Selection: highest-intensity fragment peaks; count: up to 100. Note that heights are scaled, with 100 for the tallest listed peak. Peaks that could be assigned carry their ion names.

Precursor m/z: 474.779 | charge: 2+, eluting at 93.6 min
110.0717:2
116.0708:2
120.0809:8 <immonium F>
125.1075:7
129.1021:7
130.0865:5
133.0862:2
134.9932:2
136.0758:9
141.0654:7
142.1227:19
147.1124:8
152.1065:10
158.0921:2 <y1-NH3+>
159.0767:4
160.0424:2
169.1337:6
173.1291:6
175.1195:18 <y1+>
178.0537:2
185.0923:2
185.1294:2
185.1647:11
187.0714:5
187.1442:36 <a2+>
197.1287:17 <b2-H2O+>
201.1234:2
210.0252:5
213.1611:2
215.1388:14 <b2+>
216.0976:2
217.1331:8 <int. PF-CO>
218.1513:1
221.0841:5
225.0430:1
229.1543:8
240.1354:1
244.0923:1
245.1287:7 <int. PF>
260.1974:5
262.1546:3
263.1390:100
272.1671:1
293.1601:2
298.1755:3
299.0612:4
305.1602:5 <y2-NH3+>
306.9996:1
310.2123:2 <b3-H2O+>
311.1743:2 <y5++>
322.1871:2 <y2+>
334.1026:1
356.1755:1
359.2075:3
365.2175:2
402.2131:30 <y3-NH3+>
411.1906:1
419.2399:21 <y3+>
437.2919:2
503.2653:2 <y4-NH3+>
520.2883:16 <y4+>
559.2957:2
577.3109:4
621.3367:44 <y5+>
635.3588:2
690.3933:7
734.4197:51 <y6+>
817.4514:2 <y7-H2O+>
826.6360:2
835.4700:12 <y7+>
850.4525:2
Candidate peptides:
1. LTLTTPFR - high
Mods: none
Monoisotopic mass: 947.5440 Da
Share of listed intensity explained: 50%
Bond coverage: 7 of 7
Order not shown by the fragments: none

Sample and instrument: Organism(s): Ixodes scapularis. Experimental condition: material: salivary gland extracellular vesicles; time: partially fed adult female, 24 hours ex vivo culture; medium: L15C300 vesicle-free medium; extract: sucrose gradient vesicle fraction. The protease used was trypsin. For these measurements the instrument was Q Exactive HF.